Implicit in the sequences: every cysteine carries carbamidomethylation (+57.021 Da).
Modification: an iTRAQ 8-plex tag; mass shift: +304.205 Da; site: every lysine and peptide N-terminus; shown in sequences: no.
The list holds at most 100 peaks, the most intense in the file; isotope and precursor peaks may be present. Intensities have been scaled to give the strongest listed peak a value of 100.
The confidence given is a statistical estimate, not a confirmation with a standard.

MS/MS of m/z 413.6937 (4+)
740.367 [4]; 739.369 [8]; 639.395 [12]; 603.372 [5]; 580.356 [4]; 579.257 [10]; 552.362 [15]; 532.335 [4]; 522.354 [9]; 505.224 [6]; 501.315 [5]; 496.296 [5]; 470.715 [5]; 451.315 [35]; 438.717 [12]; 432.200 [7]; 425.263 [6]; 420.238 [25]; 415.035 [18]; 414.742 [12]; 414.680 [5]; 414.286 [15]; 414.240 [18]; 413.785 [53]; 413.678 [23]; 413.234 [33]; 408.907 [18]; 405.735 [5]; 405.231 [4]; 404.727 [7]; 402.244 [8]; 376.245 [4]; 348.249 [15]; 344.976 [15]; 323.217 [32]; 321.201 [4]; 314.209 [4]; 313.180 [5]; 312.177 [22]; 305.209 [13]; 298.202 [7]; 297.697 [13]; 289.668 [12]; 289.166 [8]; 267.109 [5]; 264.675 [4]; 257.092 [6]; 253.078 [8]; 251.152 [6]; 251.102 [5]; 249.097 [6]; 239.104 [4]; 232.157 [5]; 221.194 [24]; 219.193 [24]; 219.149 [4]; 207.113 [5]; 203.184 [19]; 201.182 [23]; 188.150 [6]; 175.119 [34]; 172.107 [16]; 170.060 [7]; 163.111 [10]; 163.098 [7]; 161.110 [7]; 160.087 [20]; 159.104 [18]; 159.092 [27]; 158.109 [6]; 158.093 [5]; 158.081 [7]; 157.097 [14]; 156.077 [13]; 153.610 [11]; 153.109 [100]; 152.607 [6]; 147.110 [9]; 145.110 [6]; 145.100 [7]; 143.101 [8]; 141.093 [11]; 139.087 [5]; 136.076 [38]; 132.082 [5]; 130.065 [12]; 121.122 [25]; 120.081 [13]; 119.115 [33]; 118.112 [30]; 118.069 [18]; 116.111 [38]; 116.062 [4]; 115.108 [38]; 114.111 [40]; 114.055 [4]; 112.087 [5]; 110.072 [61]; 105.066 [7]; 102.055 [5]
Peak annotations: 175.119 -> y1+ | 312.177 -> y2+ | 425.263 -> y3+ | 496.296 -> y4+ | 470.715 -> y7++ | 420.238 -> b1+ | 505.224 -> b5++ | 158.093 -> y1-NH3+ | 739.369 -> y6-CH4SO+ | 438.717 -> y7-CH4SO++ | 102.055 -> immonium E | 110.072 -> immonium H | 112.087 -> immonium R-NH3 | 136.076 -> immonium Y | 305.209 -> cleaved tag | 114.111 -> reporter ion | 115.108 -> reporter ion | 116.111 -> reporter ion | 118.112 -> reporter ion | 119.115 -> reporter ion | 121.122 -> reporter ion | 313.180 -> y2+ isotope | 740.367 -> y6-CH4SO+ isotope
Candidate sequences:
#1 DYEHCM(+15.99)ALHR (confident)
Modifications: oxidation on M6; Molecular formula: C62[13C]7H106N21[15N]O21S2; Theoretical neutral mass: 1650.7550 Da; Intensity explained: 32%; Backbone bonds with an ion: 7 of 9; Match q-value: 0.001; Neutral mass: 1650.746 Da; Order taken from the database: Y2-E3, H4-C5

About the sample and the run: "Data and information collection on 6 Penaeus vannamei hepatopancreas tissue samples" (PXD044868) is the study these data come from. The specimen is from Penaeus vannamei. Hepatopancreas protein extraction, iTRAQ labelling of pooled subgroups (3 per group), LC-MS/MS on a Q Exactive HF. Conditions of this sample: material: hepatopancreas; treatment: white spot syndrome virus infection; time: 12 h post infection. The digest was prepared with trypsin. Source instrument: Q Exactive HF.